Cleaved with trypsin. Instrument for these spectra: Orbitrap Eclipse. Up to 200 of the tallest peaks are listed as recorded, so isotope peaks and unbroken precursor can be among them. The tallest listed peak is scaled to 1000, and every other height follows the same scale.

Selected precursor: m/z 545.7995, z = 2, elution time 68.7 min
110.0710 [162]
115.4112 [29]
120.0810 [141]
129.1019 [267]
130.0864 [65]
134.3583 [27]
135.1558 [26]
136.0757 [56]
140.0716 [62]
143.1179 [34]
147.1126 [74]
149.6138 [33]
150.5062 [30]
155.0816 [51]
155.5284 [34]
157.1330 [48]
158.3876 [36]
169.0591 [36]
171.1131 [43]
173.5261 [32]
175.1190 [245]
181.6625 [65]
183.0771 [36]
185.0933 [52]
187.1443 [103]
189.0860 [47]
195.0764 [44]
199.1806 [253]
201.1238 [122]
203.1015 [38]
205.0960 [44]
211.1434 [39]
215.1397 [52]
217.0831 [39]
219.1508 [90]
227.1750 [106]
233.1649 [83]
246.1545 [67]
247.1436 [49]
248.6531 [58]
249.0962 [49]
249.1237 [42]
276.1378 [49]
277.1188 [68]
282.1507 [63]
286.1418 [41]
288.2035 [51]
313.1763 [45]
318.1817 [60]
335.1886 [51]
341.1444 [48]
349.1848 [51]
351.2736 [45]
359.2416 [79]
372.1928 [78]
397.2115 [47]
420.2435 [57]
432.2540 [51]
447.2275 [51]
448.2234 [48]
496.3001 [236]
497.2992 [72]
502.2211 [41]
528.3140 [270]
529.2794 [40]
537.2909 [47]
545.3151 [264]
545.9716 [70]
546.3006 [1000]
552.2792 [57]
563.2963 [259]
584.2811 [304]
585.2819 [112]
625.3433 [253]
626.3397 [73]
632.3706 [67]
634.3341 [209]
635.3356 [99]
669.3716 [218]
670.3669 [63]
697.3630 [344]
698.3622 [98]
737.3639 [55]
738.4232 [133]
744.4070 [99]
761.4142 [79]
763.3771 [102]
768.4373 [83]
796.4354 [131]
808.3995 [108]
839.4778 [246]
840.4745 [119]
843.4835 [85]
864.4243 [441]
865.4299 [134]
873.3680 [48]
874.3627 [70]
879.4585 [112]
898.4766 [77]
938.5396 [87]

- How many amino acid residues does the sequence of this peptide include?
  It has 10 residues.

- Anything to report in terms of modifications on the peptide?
  Modifications to report: none.

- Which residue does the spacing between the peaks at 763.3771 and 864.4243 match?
  That is a gap of 101.0472, so it matches threonine (T) (residue mass 101.0477).

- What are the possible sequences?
  LLTEAPFGSR (0.99)

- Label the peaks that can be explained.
  immonium F 120.0810 | y1 175.1190 | a2 199.1806 | b2 227.1750 | y5^2 282.1507 | y4-18 448.2234 | parent-17^2 537.2909 | y5 563.2963 | y6 634.3341 | y6+i 635.3356 | y7 763.3771 | y8 864.4243 | y8+i 865.4299 | b9-18 898.4766

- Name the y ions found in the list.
  y1, y5, y6, y7 and y8.

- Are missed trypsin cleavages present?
  None.

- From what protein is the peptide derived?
  Probable 5-oxoprolinase OplA (5-oxo-L-prolinase) (Pyroglutamase) (5-OPASE) (oplA, P95223), residues 860 to 869.

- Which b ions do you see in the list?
  b2.